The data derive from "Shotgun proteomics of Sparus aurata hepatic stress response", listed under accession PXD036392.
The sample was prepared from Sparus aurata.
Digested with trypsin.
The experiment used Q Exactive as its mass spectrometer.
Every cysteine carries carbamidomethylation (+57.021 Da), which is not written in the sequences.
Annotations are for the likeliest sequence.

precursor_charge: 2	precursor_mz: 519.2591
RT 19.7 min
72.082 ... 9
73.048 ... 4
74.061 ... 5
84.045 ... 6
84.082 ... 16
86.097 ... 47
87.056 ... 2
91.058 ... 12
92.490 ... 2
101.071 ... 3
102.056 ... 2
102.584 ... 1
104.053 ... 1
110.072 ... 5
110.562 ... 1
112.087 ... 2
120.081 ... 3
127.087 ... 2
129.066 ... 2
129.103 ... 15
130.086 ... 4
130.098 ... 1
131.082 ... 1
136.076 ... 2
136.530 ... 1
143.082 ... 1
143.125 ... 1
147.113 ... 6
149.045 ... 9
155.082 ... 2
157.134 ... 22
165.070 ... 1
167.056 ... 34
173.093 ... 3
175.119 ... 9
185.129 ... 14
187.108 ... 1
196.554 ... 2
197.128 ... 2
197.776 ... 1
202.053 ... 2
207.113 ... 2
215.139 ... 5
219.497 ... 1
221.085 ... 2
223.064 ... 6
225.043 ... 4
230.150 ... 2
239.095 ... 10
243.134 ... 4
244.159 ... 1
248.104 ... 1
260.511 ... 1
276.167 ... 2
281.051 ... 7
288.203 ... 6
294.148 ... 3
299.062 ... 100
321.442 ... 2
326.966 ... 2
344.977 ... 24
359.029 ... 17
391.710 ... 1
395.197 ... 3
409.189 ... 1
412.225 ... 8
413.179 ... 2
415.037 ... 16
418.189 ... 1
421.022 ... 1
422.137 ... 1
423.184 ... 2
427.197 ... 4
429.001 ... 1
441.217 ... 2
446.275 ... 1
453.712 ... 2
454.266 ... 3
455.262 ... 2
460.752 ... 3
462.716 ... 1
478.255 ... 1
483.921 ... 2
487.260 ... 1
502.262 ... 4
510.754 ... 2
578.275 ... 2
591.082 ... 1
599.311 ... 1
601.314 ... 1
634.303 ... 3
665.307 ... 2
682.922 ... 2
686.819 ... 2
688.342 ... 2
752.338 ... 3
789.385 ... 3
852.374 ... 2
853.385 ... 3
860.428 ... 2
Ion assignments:
immonium T	74.061
immonium K-NH3	84.082
immonium L/I	86.097
immonium M	104.053
immonium H	110.072
immonium F	120.081
y1-H2O	129.103
y1-NH3	130.086
y1	147.113
a2	157.134
b2	185.129
y2-CH4SO	230.150
y2	294.148
y7-CH4SO 2+	395.197
TSSH internal	413.179
y7-H2O 2+	418.189
y7 2+	427.197
y3	441.217
y8-H2O 2+	453.712
y8 2+	462.716
parent-CH4SO 2+	487.260
y4	578.275
y5	665.307
y6-CH4SO	688.342
y6	752.338
y7-CH4SO	789.385
y7	853.385
y8-CH4SO	860.428
Interpretation: LATSSHFM(+15.99)K, probability 0.99
Elemental formula: C45H72N12O14S | Backbone bonds with an ion: 8 of 8 | Source protein: Acyl carrier protein (NDUFAB1, A0A671XPQ0) | Species: Sparus aurata | Measured neutral mass: 1036.504 Da | Residues whose order the peaks leave open: none